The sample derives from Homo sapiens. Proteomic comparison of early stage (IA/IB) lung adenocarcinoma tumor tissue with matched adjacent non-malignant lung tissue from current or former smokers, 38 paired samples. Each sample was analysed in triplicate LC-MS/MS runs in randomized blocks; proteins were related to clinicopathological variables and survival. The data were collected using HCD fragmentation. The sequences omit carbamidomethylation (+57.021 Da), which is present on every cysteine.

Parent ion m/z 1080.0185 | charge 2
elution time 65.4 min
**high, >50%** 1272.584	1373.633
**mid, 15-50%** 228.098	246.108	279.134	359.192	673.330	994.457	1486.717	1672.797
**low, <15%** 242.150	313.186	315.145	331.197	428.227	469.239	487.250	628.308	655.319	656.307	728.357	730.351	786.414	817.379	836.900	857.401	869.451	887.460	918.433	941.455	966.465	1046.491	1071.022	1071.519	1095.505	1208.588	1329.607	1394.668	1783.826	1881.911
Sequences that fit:
1) SSALQWLTPEQTSGKEHPY | 99%
Modifications: none
Precursor mass error: -4.9 ppm
Explained intensity: 85%
Backbone bonds with an ion: 12 of 18
Protein match: Leukotriene A-4 hydrolase (LTA4H, P09960)
Protein positions: 113-131
Species: Homo sapiens
Precursor neutral mass: 2158.022 Da
Explained peaks: y2 = 279.134 | y6 = 730.351 | y7 = 817.379 | y8 = 918.433 | y9 = 1046.491 | y11 = 1272.584 | y12 = 1373.633 | y14 = 1672.797 | y14++ = 836.900 | b3 = 246.108 | b4 = 359.192 | b5 = 487.250 | b6 = 673.330 | b7 = 786.414 | b8 = 887.460 | b14 = 1486.717 | y15-NH3 = 1783.826 | b3-H2O = 228.098 | b5-H2O = 469.239 | b6-H2O = 655.319 | b6-NH3 = 656.307 | b8-H2O = 869.451 | a4 = 331.197 | p-H2O++ = 1071.022 | p-NH3++ = 1071.519 | internal LQ = 242.150 | internal ALQ = 313.186 | internal QW = 315.145 | internal LQW = 428.227